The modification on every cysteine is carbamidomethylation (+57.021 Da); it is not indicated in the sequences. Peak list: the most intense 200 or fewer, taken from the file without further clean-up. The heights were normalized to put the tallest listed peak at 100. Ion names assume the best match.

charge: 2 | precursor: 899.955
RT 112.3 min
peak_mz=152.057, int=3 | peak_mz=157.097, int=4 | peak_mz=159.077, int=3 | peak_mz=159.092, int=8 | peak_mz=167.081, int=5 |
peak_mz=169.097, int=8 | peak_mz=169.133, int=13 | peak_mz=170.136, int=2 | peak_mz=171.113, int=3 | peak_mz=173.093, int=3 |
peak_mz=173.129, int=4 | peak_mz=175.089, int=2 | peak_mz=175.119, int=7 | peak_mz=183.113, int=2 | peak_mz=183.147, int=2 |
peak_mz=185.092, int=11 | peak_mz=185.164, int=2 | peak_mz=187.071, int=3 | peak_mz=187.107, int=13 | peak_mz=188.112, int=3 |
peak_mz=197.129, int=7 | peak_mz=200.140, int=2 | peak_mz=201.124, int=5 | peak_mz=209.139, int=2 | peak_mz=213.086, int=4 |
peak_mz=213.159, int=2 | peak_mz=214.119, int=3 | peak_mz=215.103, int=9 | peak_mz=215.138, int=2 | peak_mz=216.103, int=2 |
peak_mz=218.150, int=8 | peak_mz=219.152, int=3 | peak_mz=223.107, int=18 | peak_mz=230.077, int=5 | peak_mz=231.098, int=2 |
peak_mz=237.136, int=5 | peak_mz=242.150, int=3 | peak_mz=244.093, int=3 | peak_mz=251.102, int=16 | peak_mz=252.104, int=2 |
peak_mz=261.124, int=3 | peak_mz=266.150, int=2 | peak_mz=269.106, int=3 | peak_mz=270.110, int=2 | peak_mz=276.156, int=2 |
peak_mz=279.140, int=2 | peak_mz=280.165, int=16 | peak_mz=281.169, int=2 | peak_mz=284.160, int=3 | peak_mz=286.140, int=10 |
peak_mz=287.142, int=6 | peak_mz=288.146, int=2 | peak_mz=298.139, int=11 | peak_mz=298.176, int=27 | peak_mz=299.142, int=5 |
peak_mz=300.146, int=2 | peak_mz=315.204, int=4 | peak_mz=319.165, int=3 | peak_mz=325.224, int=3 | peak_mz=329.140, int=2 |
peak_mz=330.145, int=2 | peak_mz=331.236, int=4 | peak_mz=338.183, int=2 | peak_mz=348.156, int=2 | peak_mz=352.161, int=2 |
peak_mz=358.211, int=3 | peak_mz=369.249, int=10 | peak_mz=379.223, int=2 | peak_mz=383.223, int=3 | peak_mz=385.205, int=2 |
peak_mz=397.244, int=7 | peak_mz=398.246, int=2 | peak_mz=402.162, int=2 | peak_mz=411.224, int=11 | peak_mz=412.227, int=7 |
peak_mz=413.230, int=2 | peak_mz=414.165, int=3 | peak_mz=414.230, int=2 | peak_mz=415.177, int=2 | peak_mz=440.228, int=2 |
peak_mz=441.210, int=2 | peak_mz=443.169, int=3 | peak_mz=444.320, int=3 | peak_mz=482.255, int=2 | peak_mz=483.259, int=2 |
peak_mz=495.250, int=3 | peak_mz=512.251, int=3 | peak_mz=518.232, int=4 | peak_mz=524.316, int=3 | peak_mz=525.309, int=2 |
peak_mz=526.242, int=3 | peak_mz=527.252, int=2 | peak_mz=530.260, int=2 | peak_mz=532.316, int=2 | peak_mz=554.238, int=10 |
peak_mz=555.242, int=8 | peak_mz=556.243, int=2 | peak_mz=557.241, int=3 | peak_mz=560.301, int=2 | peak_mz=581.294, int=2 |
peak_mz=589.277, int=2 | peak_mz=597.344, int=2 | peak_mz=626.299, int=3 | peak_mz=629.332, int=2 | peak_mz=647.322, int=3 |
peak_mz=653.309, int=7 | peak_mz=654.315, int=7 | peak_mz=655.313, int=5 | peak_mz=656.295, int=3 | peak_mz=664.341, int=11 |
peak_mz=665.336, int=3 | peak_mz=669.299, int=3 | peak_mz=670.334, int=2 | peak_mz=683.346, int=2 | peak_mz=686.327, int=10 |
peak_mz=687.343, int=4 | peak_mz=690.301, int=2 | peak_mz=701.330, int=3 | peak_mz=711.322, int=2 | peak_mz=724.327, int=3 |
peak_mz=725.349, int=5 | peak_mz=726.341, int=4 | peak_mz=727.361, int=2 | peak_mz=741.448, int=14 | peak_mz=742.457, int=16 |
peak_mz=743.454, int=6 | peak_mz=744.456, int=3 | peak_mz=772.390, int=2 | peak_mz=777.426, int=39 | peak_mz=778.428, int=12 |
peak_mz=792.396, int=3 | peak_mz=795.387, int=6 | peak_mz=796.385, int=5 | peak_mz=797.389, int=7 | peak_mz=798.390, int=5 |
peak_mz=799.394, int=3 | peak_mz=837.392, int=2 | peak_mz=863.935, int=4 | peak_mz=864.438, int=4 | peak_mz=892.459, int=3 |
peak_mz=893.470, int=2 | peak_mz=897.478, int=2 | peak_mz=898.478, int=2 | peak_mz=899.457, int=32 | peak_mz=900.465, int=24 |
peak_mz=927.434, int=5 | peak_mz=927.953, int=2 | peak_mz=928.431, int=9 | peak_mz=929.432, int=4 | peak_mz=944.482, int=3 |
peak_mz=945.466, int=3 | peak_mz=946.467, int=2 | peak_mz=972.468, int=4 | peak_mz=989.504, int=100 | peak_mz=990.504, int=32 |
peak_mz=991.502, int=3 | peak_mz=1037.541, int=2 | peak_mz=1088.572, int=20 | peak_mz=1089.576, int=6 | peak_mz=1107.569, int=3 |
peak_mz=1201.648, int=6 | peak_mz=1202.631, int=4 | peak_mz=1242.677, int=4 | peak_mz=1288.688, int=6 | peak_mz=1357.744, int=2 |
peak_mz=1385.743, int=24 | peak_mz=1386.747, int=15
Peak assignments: 175.119 (y1), 223.107 (a2), 251.102 (b2), 252.104 (b2 iso1), 280.165 (PSL-H2O internal), 281.169 (PSL-H2O internal iso1), 298.176 (PSL internal), 330.145 (YPS-H2O internal), 338.183 (y2), 348.156 (YPS internal), 397.244 (PSLV internal), 398.246 (PSLV internal iso1), 414.165 (b3), 495.250 (y8++), 664.341 (y5), 777.426 (y6), 778.428 (y6 iso1), 792.396 (b7-H2O), 892.459 (y7), 972.468 (y8-NH3), 989.504 (y8), 990.504 (y8 iso1), 991.502 (y8 iso2), 1088.572 (y9), 1089.576 (y9 iso1), 1201.648 (y10), 1288.688 (y11), 1385.743 (y12), 1386.747 (y12 iso1)
Leading candidate: SYYPSLVPDLPTQYR
Est. probability: 99%
Lower-ranked matches: none in contention
Mods: none; Calculated mass: 1797.8938 Da; Matched intensity: 39%; Bonds covered: 11 of 14; Protein: Metallo-beta-lactamase superfamily protein (Rmet_0101, Q1LS89); Residues: 165-179; Protein's organism: Cupriavidus metallidurans; Neutral mass: 1797.895 Da

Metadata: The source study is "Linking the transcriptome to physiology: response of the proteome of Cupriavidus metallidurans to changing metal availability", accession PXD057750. Organism(s): Cupriavidus metallidurans CH34. Sample details: medium: Tris-buffered mineral salt medium with sodium gluconate. Digestion of the proteins employed trypsin. For these measurements the instrument was Orbitrap Exploris 480 and fragmentation was done by HCD.